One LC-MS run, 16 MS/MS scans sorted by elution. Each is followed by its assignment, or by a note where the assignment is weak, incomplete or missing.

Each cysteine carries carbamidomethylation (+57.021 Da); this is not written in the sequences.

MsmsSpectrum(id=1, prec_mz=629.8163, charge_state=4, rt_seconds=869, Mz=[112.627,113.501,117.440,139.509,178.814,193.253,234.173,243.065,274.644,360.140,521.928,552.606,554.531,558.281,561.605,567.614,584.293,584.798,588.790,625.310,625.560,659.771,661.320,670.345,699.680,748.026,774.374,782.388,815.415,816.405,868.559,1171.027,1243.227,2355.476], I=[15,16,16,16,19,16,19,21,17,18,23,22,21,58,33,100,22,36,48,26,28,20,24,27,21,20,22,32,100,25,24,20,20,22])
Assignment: GGDRGAPKRGSGKDSHHPARTAHY as its M+1 isotope
Estimated probability: 60%
Alternative assignments: something else (40%)
Observed mass: 2515.236 Da (M+1 peak)
Annotated peaks:
mz,ion
815.415,y7
588.790,y10^2+
670.345,b14^2+
782.388,b16^2+
521.928,b16^3+
567.614,b17^3+
625.310,prec-NH3^4+
625.560,prec-NH3^4+ isotope

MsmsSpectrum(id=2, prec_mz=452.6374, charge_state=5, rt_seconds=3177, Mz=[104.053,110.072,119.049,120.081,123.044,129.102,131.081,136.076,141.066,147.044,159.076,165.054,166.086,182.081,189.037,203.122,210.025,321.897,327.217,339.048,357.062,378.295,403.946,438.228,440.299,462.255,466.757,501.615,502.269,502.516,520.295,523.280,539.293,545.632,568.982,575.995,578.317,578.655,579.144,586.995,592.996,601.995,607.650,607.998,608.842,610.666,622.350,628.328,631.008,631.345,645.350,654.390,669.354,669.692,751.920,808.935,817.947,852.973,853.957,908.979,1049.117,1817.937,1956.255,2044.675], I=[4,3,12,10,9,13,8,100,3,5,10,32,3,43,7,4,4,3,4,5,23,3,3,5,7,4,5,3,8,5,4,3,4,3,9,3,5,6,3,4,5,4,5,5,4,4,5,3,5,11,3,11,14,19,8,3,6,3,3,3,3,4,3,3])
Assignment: ARVIVDKYRDGTKMVSADAY as its M+1 isotope
Estimated probability: 90%
Alternative assignments: -
Formula: C98H160N28O31S
Source protein: 2',3'-cyclic-nucleotide 3'-phosphodiesterase (CNP, P09543)
Location: 67-86
Protein's organism: Homo sapiens
Observed mass: 2258.151 Da (M+1 peak)
Annotated peaks:
mz,ion
182.081,y1
438.228,y19^5+
327.217,b3
440.299,b4
654.390,b6
608.842,b10^2+
751.920,b13^2+
501.615,b13^3+
578.317,b15^3+
631.008,b17^3+
669.354,b18^3+
808.935,b14-NH3^2+
104.053,imm. M
136.076,imm. Y
578.655,b15^3+ isotope
631.345,b17^3+ isotope
669.692,b18^3+ isotope

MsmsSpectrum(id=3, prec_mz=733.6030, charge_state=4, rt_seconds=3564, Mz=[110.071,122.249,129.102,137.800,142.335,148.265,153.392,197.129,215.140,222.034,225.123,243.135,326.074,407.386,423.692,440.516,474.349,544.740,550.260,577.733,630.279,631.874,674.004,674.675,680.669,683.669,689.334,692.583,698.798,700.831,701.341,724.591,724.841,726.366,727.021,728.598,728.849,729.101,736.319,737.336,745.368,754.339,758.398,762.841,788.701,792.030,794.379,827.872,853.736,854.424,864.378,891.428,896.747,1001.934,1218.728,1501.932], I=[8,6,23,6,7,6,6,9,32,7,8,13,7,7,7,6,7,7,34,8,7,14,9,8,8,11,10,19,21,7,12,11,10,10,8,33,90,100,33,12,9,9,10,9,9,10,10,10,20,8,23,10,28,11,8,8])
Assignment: ELEGKIKEWYEKHGNSHQGEPRDY as its M+2 isotope
Estimated probability: 90%
Alternative assignments: -
Formula: C129H189N37O42
Source protein: Keratin, type I cytoskeletal 10 (KRT10, P13645)
Location: 173-196
Protein's organism: Homo sapiens
Observed mass: 2930.383 Da (M+2 peak)
Annotated peaks:
mz,ion
550.260,y4
736.319,y6
864.378,y7
544.740,y9^2+
630.279,y11^2+
698.798,y12^2+
762.841,y13^2+
1001.934,y16^2+
243.135,b2
689.334,b17^3+
423.692,y7-H2O^2+
754.339,y13-NH3^2+
225.123,b2-H2O
758.398,b12-H2O^2+
215.140,a2
728.598,prec-H2O^4+
728.849,prec-NH3^4+
110.071,imm. H
729.101,prec-NH3^4+ isotope

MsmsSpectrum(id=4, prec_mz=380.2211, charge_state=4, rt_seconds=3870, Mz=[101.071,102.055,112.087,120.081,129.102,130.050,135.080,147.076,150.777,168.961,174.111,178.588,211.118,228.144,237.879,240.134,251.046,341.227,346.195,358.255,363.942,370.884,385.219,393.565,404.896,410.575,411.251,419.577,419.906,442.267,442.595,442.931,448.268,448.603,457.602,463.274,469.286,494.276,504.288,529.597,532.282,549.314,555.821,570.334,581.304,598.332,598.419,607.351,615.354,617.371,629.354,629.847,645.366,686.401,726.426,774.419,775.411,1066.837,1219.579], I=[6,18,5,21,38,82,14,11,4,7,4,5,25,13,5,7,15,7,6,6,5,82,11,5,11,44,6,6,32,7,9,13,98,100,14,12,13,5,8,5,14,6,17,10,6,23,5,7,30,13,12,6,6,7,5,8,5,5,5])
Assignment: ARIQEKLDRFLQ as its M+1 isotope
Estimated probability: 99%
Alternative assignments: -
Formula: C67H113N21O19
Source protein: Glycogenin-2 (GYG2, O15488)
Location: 490-501
Protein's organism: Homo sapiens
Observed mass: 1516.855 Da (M+1 peak)
Annotated peaks:
mz,ion
147.076,y1
645.366,y10^2+
228.144,b2
341.227,b3
469.286,b4
598.332,b5
726.426,b6
555.821,b9^2+
370.884,b9^3+
629.354,b10^2+
419.906,b10^3+
457.602,b11^3+
130.050,y1-NH3
774.419,y6-NH3
211.118,b2-NH3
581.304,b5-NH3
411.251,b7-H2O^2+
570.334,a5
385.219,int(LDR)
101.071,imm. Q
102.055,imm. E
112.087,imm. R-NH3
120.081,imm. F

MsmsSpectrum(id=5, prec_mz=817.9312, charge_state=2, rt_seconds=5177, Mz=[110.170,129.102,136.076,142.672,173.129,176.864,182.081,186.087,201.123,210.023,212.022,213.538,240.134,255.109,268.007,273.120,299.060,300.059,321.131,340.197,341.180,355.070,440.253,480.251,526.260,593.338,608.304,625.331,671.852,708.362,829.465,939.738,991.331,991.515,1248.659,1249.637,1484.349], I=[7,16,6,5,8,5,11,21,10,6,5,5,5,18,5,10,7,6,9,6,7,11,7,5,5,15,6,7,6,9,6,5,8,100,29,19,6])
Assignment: GQSIGTVPSVDLAARY as its M+1 isotope
Estimated probability: 99%
Alternative assignments: -
Formula: C71H116N20O24
Source protein: Alpha/beta hydrolase domain-containing protein 17B (ABHD17B, Q5VST6)
Location: 168-183
Protein's organism: Homo sapiens
Observed mass: 1633.848 Da (M+1 peak)
Annotated peaks:
mz,ion
182.081,y1
480.251,y4
593.338,y5
708.362,y6
991.515,y9
1248.659,y12
186.087,b2
273.120,b3
255.109,b3-H2O
526.260,b6-H2O
625.331,b7-H2O
173.129,int(SI-CO)
201.123,int(SI)
136.076,imm. Y

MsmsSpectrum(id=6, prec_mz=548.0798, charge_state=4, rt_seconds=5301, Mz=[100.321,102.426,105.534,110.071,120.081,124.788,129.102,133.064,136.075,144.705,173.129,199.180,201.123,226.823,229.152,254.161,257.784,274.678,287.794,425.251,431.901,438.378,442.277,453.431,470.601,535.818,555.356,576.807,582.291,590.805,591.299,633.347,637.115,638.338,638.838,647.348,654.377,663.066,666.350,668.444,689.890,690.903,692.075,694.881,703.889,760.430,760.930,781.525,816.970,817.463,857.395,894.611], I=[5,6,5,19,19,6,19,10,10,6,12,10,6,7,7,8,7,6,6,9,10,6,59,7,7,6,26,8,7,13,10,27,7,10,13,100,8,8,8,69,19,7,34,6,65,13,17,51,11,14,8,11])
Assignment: ISVRISKEQDHIIIIPRGL as its M+2 isotope
Estimated probability: 90%
Alternative assignments: -
Formula: C98H171N29O27
Source protein: Gamma-adducin (ADD3, Q9UEY8)
Location: 161-179
Protein's organism: Homo sapiens
Observed mass: 2188.290 Da (M+2 peak)
Annotated peaks:
mz,ion
442.277,y4
555.356,y5
668.444,y6
781.525,y7
894.611,y8
663.066,y17^3+
692.075,y18^3+
201.123,b2
647.348,b11^2+
431.901,b11^3+
703.889,b12^2+
760.430,b13^2+
816.970,b14^2+
425.251,y4-NH3
638.338,b11-H2O^2+
638.838,b11-NH3^2+
694.881,b12-H2O^2+
173.129,a2
254.161,int(PR)
110.071,imm. H
760.930,b13^2+ isotope

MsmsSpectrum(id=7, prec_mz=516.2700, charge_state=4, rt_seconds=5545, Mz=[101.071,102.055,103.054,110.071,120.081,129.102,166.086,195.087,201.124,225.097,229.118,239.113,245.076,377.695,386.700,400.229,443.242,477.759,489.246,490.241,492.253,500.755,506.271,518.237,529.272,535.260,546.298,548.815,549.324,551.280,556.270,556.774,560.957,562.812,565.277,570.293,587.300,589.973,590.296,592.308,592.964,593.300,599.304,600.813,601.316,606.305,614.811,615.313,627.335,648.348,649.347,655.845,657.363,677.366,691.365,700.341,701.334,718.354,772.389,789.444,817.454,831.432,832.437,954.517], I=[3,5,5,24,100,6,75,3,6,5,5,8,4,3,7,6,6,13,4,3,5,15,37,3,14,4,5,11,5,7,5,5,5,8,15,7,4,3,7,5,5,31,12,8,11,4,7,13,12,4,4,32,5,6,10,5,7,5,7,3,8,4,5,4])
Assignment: RSGVEKDLDEVLQTHSVF as its M+3 isotope
Estimated probability: 99%
Alternative assignments: -
Formula: C89H143N25O31
Source protein: Ribosome maturation protein SBDS (SBDS, Q9Y3A5)
Location: 40-57
Protein's organism: Homo sapiens
Observed mass: 2061.051 Da (M+3 peak)
Annotated peaks:
mz,ion
166.086,y1
489.246,y4
590.296,y5
718.354,y6
831.432,y7
400.229,b4
529.272,b5
657.363,b6
772.389,b7
386.700,b7^2+
443.242,b8^2+
500.755,b9^2+
565.277,b10^2+
614.811,b11^2+
700.341,y6-H2O
377.695,b7-H2O^2+
556.270,b10-H2O^2+
201.124,int(VE-CO)
225.097,int(HS)
229.118,int(VE)
239.113,int(TH)
245.076,int(DE)
101.071,imm. Q
102.055,imm. E
110.071,imm. H
120.081,imm. F
556.774,b10-H2O^2+ isotope
615.313,b11^2+ isotope
832.437,y7 isotope

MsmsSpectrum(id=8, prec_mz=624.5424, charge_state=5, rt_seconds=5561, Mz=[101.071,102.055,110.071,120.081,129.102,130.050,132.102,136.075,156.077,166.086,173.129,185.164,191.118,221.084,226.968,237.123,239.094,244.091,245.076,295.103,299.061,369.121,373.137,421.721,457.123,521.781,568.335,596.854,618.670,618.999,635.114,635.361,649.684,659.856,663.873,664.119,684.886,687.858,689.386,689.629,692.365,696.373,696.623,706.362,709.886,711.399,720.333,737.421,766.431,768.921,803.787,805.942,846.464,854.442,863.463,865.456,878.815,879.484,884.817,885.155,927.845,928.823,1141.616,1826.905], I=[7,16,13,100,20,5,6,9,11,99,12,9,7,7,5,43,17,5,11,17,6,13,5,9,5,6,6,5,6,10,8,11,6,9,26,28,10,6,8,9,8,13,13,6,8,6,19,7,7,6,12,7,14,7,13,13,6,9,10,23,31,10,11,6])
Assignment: RKDIEEASLVKVELDKKVQSLQDEVAF as its M+2 isotope
Estimated probability: 90%
Alternative assignments: -
Formula: C137H230N36O46
Source protein: Neurofilament medium polypeptide (NEFM, P07197)
Location: 207-233
Protein's organism: Homo sapiens
Observed mass: 3117.676 Da (M+2 peak)
Annotated peaks:
mz,ion
166.086,y1
237.123,y2
696.373,y12^2+
421.721,b7^2+
521.781,b9^2+
1141.616,b10
635.361,b11^2+
684.886,b12^2+
863.463,b15^2+
803.787,b21^3+
884.817,b23^3+
927.845,b24^3+
687.858,y12-NH3^2+
244.091,int(QD)
245.076,int(DE)
373.137,int(QDE)
101.071,imm. Q
102.055,imm. E
120.081,imm. F
885.155,b23^3+ isotope

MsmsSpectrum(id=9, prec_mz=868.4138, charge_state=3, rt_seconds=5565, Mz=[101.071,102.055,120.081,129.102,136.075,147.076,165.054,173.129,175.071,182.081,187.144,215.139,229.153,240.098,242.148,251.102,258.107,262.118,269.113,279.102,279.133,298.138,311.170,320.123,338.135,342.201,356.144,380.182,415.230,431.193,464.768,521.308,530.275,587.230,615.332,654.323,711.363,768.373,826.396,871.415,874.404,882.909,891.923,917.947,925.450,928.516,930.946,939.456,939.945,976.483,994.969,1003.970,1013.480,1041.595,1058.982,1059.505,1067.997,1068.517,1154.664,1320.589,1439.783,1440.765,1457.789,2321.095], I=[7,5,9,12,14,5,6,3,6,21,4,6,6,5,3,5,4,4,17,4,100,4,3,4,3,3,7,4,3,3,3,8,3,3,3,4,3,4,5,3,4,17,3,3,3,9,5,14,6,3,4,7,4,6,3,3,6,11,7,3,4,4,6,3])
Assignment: FNEKSKELTTEIDN(deam)NIEQISSY
Estimated probability: 50%
Alternative assignments: FNEKSKELTTEIDNN(deam)IEQISSY (40%); something else (10%)
The site of the modification is ambiguous.
Source protein: Keratin, type I cytoskeletal 10 (KRT10, P13645)
Location: 340-361
Protein's organism: Homo sapiens
Observed mass: 2602.220 Da
Annotated peaks for the first candidate:
mz,ion
182.081,y1
269.113,y2
356.144,y3
262.118,b2
654.323,b11^2+
768.373,b13^2+
882.909,b15^2+
939.456,b16^2+
1003.970,b17^2+
1067.997,b18^2+
251.102,y2-H2O
338.135,y3-H2O
530.275,b9-H2O^2+
874.404,b15-NH3^2+
930.946,b16-NH3^2+
994.969,b17-H2O^2+
1058.982,b18-H2O^2+
1059.505,b18-NH3^2+
101.071,imm. Q
102.055,imm. E
120.081,imm. F
136.075,imm. Y

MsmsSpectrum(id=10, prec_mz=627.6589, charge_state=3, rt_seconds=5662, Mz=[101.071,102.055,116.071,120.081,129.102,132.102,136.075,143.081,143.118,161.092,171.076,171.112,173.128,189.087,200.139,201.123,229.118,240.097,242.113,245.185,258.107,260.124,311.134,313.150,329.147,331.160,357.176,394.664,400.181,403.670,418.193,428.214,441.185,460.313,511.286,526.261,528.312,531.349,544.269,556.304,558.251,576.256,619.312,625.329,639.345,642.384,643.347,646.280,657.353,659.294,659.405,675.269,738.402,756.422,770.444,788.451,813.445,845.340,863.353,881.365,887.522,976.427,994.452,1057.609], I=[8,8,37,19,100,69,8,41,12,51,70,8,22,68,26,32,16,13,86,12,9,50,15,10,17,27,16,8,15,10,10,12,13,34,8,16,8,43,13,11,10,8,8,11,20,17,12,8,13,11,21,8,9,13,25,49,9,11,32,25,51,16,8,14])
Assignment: STAASGTTM(ox)GLVEQAKSLL
Estimated probability: 99%
Alternative assignments: -
Formula: C78H137N21O30S
Source protein: Calcium/calmodulin-dependent protein kinase type II subunit beta (CAMK2B, Q13554)
Location: 327-345
Protein's organism: Homo sapiens
Observed mass: 1879.955 Da
Annotated peaks:
mz,ion
132.102,y1
245.185,y2
460.313,y4
531.349,y5
659.405,y6
788.451,y7
887.522,y8
1057.609,y10
189.087,b2
260.124,b3
331.160,b4
418.193,b5
576.256,b7
881.365,b10
994.452,b11
642.384,y6-NH3
770.444,y7-H2O
171.076,b2-H2O
242.113,b3-H2O
313.150,b4-H2O
400.181,b5-H2O
558.251,b7-H2O
659.294,b8-H2O
863.353,b10-H2O
976.427,b11-H2O
161.092,a2
143.081,int(AA)
143.118,int(GL-CO)
171.112,int(GL)
173.128,int(SL-CO)
200.139,int(AK)
201.123,int(SL)
229.118,int(VE)
240.097,int(EQ-H2O)
258.107,int(EQ)
311.134,int(EQA-H2O)
329.147,int(EQA)
357.176,int(VEQ)
428.214,int(VEQA)
101.071,imm. Q
102.055,imm. E

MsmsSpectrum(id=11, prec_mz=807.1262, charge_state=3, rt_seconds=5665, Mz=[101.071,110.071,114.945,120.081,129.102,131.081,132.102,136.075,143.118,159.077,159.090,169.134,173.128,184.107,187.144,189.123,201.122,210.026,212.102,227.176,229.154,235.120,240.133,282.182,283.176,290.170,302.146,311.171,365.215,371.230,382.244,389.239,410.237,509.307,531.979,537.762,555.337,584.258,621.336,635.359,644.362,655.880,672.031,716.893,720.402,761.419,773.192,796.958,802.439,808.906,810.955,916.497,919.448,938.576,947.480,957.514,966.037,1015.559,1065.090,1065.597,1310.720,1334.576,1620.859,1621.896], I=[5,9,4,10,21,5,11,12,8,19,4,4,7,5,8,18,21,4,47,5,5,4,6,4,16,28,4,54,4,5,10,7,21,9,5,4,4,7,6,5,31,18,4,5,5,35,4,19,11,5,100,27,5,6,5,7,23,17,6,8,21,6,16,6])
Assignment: KEALLGRVAVSADPNVPNVVVTGL as its M+1 isotope
Estimated probability: 90%
Alternative assignments: -
Formula: C107H184N30O33
Source protein: Rho GDP-dissociation inhibitor 1 (ARHGDIA, P52565)
Location: 52-75
Protein's organism: Homo sapiens
Observed mass: 2418.357 Da (M+1 peak)
Annotated peaks:
mz,ion
132.102,y1
189.123,y2
290.170,y3
389.239,y4
938.576,b9
655.880,b13^2+
761.419,b15^2+
810.955,b16^2+
916.497,b18^2+
966.037,b19^2+
371.230,y4-H2O
240.133,b2-H2O
311.171,b3-H2O
802.439,b16-NH3^2+
957.514,b19-NH3^2+
131.081,int(SA-CO)
159.077,int(SA)
173.128,int(VT-CO)
184.107,int(PN-CO)
201.122,int(VT)
212.102,int(PN)
227.176,int(LL)
410.237,int(VPNV)
509.307,int(PNVVV)
621.336,int(PNVPNV)

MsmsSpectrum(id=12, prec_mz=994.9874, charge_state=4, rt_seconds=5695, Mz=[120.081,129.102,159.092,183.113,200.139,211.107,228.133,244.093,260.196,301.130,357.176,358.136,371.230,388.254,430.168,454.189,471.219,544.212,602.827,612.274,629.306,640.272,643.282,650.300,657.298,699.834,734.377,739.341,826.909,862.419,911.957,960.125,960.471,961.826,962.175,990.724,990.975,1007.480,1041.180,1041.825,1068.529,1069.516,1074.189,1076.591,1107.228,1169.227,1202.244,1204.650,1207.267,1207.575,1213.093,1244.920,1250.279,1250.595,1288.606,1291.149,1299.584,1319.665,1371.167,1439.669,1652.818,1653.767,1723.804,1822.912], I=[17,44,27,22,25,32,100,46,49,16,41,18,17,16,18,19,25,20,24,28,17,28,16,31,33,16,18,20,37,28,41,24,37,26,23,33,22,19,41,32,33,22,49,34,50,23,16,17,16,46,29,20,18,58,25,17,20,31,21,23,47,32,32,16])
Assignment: INENWVVTAAHCGVTTSDVVVAGEFDQGSSSEKIQKL as its M+1 isotope
Estimated probability: 99%
Alternative assignments: -
Formula: C171H271N47O60S
Source protein: Chymotrypsinogen A (P00766)
Location: 47-83
Protein's organism: Bos taurus
Observed mass: 3975.920 Da (M+1 peak)
Annotated peaks:
mz,ion
260.196,y2
388.254,y3
1076.591,y10
1204.650,y11
602.827,y11^2+
1319.665,y12
862.419,y16^2+
1822.912,y17
911.957,y17^2+
1068.529,y20^2+
1213.093,y23^2+
1291.149,y25^2+
1371.167,y26^2+
960.125,y27^3+
1007.480,y29^3+
1041.180,y30^3+
1074.189,y31^3+
1107.228,y32^3+
1169.227,y33^3+
1207.267,y34^3+
1250.279,y35^3+
228.133,b2
357.176,b3
471.219,b4
657.298,b5
1652.818,b15
826.909,b15^2+
371.230,y3-NH3
211.107,b2-NH3
454.189,b4-NH3
640.272,b5-NH3
739.341,b6-NH3
200.139,a2
629.306,a5
244.093,int(NE)
301.130,int(NW)
358.136,int(NEN)
430.168,int(ENW)
544.212,int(NENW)
120.081,imm. F
159.092,imm. W

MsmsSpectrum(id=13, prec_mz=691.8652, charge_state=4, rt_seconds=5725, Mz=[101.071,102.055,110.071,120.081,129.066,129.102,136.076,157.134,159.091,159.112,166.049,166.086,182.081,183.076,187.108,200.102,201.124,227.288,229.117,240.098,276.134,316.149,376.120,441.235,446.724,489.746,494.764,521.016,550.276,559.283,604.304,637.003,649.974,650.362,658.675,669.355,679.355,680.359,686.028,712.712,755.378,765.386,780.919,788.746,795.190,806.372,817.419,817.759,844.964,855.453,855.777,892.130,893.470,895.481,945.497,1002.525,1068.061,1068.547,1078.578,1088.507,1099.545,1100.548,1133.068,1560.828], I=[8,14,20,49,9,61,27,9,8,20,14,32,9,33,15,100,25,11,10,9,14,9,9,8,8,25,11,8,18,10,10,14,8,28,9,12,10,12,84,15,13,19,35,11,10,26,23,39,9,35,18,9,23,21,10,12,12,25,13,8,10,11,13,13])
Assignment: AQISVEMDVTKPDLSAALKDIRAQY as its M+2 isotope
Estimated probability: 99%
Alternative assignments: -
Formula: C120H200N32O40S
Source protein: Neurofilament light polypeptide (NEFL, P07196)
Location: 241-265
Protein's organism: Homo sapiens
Observed mass: 2763.432 Da (M+2 peak)
Annotated peaks:
mz,ion
182.081,y1
650.362,y5
765.386,y6
893.470,y7
1560.828,y14
780.919,y14^2+
844.964,y15^2+
895.481,y16^2+
1002.525,y18^2+
1068.061,y19^2+
755.378,y20^3+
817.419,y22^3+
200.102,b2
183.076,b2-NH3
316.149,int(SVE)
101.071,imm. Q
102.055,imm. E
136.076,imm. Y
817.759,y22^3+ isotope

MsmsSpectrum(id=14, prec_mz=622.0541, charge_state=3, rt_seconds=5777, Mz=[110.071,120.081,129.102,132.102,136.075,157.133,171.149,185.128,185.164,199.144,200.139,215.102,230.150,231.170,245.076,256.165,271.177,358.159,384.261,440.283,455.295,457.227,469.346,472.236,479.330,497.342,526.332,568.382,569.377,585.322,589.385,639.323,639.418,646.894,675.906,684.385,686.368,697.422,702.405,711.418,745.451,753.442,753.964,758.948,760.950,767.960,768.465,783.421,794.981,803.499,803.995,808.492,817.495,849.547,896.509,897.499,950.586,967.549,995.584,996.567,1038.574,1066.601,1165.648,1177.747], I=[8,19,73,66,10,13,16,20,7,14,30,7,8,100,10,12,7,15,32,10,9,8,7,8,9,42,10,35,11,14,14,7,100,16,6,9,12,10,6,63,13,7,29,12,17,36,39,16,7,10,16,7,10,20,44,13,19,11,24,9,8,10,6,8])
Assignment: IAAKIAAPLTKVDEIVVL
Estimated probability: 99%
Alternative assignments: -
Formula: C87H154N20O24
Source protein: Flotillin-2 (FLOT2, Q14254)
Location: 367-384
Protein's organism: Homo sapiens
Observed mass: 1863.140 Da
Annotated peaks:
mz,ion
132.102,y1
231.170,y2
185.128,b2
256.165,b3
384.261,b4
497.342,b5
568.382,b6
639.418,b7
849.547,b9
950.586,b10
1177.747,b12
589.385,b12^2+
646.894,b13^2+
711.418,b14^2+
767.960,b15^2+
817.495,b16^2+
479.330,b5-H2O
702.405,b14-H2O^2+
758.948,b15-H2O^2+
808.492,b16-H2O^2+
157.133,a2
469.346,a5
171.149,int(VV-CO)
199.144,int(VV)
200.139,int(AK)
215.102,int(VD)
230.150,int(TK)
245.076,int(DE)
271.177,int(AAK)
358.159,int(DEI)
440.283,int(PLTK)
457.227,int(VDEI)
472.236,int(KVDE)
768.465,b15^2+ isotope

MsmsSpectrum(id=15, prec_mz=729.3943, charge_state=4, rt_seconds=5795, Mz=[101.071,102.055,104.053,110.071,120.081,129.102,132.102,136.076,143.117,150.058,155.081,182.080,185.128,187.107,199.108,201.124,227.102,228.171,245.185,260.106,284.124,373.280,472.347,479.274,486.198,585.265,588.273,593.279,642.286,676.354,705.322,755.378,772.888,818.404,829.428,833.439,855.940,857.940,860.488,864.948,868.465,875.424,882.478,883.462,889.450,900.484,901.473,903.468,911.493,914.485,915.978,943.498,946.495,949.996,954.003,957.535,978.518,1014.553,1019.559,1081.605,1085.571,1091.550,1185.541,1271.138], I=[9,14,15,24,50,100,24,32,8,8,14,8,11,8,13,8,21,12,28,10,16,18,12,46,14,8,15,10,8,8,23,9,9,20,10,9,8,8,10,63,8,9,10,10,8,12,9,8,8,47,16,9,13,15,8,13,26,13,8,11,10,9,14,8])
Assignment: KQM(ox)TEAIGPSTIRDLAVAGPEMQVKLL as its M+2 isotope
Estimated probability: 99%
Alternative assignments: -
Formula: C126H218N34O40S2
Source protein: Major vault protein (MVP, Q14764)
Location: 796-822
Protein's organism: Homo sapiens
Observed mass: 2913.548 Da (M+2 peak)
Annotated peaks:
mz,ion
132.102,y1
245.185,y2
373.280,y3
472.347,y4
860.488,y7
957.535,y8
479.274,y8^2+
1014.553,y9
1019.559,y19^2+
705.322,b6
818.404,b7
875.424,b8
772.888,b14^2+
829.428,b15^2+
864.948,b16^2+
914.485,b17^2+
949.996,b18^2+
978.518,b19^2+
1091.550,b21^2+
120.081,b2-H2O^2+
855.940,b16-H2O^2+
155.081,int(GP)
185.128,int(AI)
199.108,int(PE-CO)
227.102,int(PE)
228.171,int(VK)
260.106,int(MQ)
284.124,int(GPE)
486.198,int(PEMQ)
585.265,int(PEMQV)
101.071,imm. Q
102.055,imm. E
104.053,imm. M

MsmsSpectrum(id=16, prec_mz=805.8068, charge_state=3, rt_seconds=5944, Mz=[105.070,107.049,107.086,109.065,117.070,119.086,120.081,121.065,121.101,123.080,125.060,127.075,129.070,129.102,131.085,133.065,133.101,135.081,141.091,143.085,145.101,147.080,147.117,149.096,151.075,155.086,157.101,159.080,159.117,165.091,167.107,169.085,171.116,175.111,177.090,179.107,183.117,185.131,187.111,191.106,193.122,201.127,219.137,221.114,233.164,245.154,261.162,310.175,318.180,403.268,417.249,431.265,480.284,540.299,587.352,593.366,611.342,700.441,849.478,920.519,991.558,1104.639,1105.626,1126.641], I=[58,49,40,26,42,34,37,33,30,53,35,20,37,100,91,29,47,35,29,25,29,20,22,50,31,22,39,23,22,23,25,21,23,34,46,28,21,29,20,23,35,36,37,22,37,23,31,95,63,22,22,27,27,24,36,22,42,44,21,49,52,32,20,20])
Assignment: IFGIVGIPVTEIAIAAQQLGIKY as its M+1 isotope
Estimated probability: 99%
Alternative assignments: -
Formula: C115H188N26O30
Source protein: 2-hydroxyacyl-CoA lyase 1 (HACL1, Q9UJ83)
Location: 32-54
Protein's organism: Homo sapiens
Observed mass: 2414.399 Da (M+1 peak)
Annotated peaks:
mz,ion
310.175,y2
480.284,y4
593.366,y5
849.478,y7
920.519,y8
991.558,y9
1104.639,y10
261.162,b2
318.180,b3
431.265,b4
587.352,b6
700.441,b7
1126.641,b11
147.080,y2-NH3^2+
233.164,a2
403.268,a4
417.249,int(FGIV)
540.299,int(PVTEI)
611.342,int(PVTEIA)
120.081,imm. F

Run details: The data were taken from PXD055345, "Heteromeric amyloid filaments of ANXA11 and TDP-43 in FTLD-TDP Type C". The sample under study is from Homo sapiens. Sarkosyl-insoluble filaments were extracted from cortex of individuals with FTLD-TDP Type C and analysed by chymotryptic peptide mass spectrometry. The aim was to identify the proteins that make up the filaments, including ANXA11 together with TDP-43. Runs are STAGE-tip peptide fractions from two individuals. Experimental condition: material: prefrontal cortex, sarkosyl-insoluble filament extract; clinical group: FTLD-TDP type C; extract: sarkosyl-insoluble, chymotrypsin digest; fraction: 5. Protease used: chymotrypsin. Spectra from Q Exactive Plus, fragmentation method HCD.